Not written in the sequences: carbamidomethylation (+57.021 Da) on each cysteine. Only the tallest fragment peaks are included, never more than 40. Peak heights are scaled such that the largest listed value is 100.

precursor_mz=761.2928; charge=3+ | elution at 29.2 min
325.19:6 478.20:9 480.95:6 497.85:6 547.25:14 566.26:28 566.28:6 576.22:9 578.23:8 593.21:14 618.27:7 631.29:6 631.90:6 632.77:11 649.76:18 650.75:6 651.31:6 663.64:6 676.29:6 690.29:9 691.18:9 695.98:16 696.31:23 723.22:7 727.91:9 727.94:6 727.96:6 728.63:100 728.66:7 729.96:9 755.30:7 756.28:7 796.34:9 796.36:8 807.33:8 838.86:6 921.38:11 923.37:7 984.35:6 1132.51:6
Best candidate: S[+79.9663]RDAT[+79.9663]PPVS[+79.9663]PINMEDQER
Assignment confidence: 0.85
Modified residues: phosphorylation on S1, phosphorylation on T5 and phosphorylation on S9
Monoisotopic mass: 2280.8525 Da
Mass error: +1.8 ppm
Intensity explained: 53%
Protein: Transcription factor JunB (JUNB, P17275)
Species: Homo sapiens
Residues the ladder does not order: S1-T5, P6-V8, P10-I11, D15-R18
Fragment assignments: internal PIN = 325.19; y4 = 547.25; y9 2+ = 566.26; b5-H3PO4 = 593.21; y10 2+ = 649.76; y5 = 676.29; y11-H2O 2+ = 690.29; b5 = 691.18; parent-H3PO4 3+ = 728.63; y13 2+ = 796.34; y6 = 807.33; y7 = 921.38; b8 = 984.35

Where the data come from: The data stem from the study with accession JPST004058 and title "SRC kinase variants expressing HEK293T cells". This one is from Homo sapiens. Sample details: strain: HEK293T; material: cell lysate; extract: TiO2 phosphopeptide enrichment. The digesting enzyme was trypsin.